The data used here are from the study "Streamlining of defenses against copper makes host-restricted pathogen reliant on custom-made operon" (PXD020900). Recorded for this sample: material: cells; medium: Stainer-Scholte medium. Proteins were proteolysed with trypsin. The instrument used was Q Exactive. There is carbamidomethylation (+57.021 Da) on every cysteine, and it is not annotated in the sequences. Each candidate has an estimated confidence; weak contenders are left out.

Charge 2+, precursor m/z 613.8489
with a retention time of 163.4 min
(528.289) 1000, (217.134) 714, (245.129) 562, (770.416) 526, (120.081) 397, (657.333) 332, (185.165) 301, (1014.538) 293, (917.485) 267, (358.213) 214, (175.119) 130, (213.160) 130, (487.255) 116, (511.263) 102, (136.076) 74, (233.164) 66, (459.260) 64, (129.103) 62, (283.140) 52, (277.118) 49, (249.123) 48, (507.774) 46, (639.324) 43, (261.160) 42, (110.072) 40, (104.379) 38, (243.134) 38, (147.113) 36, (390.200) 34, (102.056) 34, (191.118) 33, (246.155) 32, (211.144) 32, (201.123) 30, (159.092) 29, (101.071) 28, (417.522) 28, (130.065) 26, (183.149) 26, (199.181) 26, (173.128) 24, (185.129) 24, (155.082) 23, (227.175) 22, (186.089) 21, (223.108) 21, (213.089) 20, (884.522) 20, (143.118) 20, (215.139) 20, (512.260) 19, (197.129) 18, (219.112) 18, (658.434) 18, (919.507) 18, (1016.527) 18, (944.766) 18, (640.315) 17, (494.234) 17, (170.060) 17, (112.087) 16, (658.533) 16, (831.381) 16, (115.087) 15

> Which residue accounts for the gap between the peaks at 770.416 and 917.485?
The gap comes to 147.069. The residue that fits is phenylalanine (F), residue mass 147.068.

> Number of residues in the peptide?
It contains 11 residues.

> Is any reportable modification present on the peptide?
None to report.

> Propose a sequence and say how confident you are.
VLPFLEPGQAR
Confidence: 0.99

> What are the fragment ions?
528.29 y5, 217.13 PF-CO internal, 245.13 PF internal, 770.42 y7, 120.08 immonium F, 657.33 y6, 185.17 a2, 1014.54 y9, 917.49 y8, 358.21 LPF internal, 175.12 y1, 213.16 b2, 487.26 PFLE internal, 511.26 y5-NH3, 233.16 FL-CO internal, 283.14 PGQ internal, 507.77 y9++, 639.32 y6-H2O, 261.16 FL internal, 243.13 LE internal, 390.20 FLE internal, 102.06 immonium E, 246.16 y2, 211.14 LP internal, 101.07 immonium Q, 183.15 LP-CO internal, 155.08 PG internal, 186.09 GQ internal, 215.14 LE-CO internal, 112.09 immonium R-NH3

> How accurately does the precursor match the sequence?
The calculated m/z is 613.8482, so the error is +1.1 ppm.

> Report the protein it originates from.
Homoserine kinase (thrB, A0ABR4RD62), residues 154 to 164.

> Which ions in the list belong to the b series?
b2.